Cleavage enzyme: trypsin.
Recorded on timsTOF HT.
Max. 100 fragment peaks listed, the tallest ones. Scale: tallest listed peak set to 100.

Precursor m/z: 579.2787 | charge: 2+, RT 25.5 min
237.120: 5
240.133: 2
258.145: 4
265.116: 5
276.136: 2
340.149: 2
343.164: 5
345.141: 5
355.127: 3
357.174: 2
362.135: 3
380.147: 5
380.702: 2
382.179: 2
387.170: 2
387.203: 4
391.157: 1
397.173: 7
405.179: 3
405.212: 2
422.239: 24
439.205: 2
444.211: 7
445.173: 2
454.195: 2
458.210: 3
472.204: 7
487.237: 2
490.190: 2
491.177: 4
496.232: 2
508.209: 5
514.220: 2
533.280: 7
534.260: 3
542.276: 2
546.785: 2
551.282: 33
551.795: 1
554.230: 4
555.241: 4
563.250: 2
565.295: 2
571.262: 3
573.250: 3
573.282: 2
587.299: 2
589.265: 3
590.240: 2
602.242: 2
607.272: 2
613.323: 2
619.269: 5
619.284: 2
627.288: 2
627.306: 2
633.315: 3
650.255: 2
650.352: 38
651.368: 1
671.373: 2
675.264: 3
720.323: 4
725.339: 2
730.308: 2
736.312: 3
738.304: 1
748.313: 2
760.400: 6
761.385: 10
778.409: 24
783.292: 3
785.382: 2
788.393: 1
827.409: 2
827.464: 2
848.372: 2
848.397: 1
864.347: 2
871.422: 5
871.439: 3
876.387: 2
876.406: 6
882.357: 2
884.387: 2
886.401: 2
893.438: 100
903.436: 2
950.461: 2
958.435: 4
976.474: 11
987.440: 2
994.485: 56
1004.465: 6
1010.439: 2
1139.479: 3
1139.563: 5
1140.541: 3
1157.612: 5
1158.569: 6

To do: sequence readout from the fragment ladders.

The neutral mass of the precursor (m/z 579.2787, 2+) is 1156.543 Da.

y-ion series, C-terminus onward, starting at 19.018 (water plus a proton):
y? 422.239: +403.221 = residues left unassigned
y? 551.282: +129.043 = E
y? 650.352: +99.070 = V
y? 778.409: +128.057 = Q
y? 893.438: +115.029 = D
y? 994.485: +101.047 = T
Remaining mass between the last y ion and MH+: 163.07 = Y

In the b series, reading runs from the N-terminus and begins at a proton (1.007):
b2 265.116: +264.109 = a gap consistent with T + Y
b3 380.147: +115.031 = D
b4 508.209: +128.062 = Q
b5 607.272: +99.063 = V
b6 736.312: +129.040 = E
Last b ion to whole peptide (MH+, less water): 403.23 = residues left unassigned

What the steps support is YTDQVE<403.221>; they leave the rest open.

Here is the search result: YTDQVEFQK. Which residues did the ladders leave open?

403.221 = FQK (calculated 403.222)
Peptide mass: 1156.540 Da (calculated).

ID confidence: very strong
What each peak is: y7 = 893.438 | y8 = 994.485 | y5 = 650.352 | y4 = 551.282 | y6 = 778.409 | y3 = 422.239 | y8-H2O = 976.474 | y6-NH3 = 761.385 | int(TDQV) = 444.211 | int(DQVE) = 472.204 | y7-NH3 = 876.406 | y6-H2O = 760.400 | b4 = 508.209 | b3 = 380.147 | int(TDQ) = 345.141 | int(DQV) = 343.164 | a2 = 237.120 | b2 = 265.116 | y2-NH3 = 258.145 | b4-NH3 = 491.177 | y4-NH3 = 534.260 | b3-H2O = 362.135 | int(EFQ) = 405.179 | b6 = 736.312 | b5-H2O = 589.265 | y6-H2O^2 = 380.702 | b5-NH3 = 590.240 | b4-H2O = 490.190 | int(QVE) = 357.174 | b5 = 607.272 | y3-NH3 = 405.212 | int(FQ) = 276.136